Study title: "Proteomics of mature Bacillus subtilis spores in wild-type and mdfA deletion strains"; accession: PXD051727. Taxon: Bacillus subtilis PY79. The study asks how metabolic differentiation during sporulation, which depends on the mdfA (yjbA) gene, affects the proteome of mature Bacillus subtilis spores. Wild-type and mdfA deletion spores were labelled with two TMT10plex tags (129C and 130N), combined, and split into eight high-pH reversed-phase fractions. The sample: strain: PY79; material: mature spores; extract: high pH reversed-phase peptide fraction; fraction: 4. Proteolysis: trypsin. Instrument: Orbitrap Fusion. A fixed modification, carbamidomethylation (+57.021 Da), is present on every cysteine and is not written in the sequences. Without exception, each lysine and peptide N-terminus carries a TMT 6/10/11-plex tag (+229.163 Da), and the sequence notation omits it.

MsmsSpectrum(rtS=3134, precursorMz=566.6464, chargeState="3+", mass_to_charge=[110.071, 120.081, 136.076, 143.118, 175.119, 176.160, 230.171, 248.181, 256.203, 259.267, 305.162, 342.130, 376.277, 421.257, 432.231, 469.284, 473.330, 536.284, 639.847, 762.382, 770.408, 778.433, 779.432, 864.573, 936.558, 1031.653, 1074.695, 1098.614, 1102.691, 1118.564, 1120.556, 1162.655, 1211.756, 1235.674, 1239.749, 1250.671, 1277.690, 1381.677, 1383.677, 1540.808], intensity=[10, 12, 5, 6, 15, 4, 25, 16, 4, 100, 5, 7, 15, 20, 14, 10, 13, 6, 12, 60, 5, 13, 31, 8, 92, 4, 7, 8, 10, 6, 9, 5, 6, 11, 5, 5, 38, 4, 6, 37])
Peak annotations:
| m/z | ion |
|---|---|
| 175.119 | y1 |
| 421.257 | y3 |
| 536.284 | y4 |
| 762.382 | y6 |
| 936.558 | b4 |
| 1162.655 | b6 |
| 1277.690 | b7 |
| 305.162 | y2-NH3 |
| 342.130 | DPE internal |
| 120.081 | imm F |
| 136.076 | imm Y |
| 230.171 | whole tag |
Proposed peptide: AKYDPEN[Deamidated]VFR
ID confidence: 60%
Precursor neutral mass: 1696.917 Da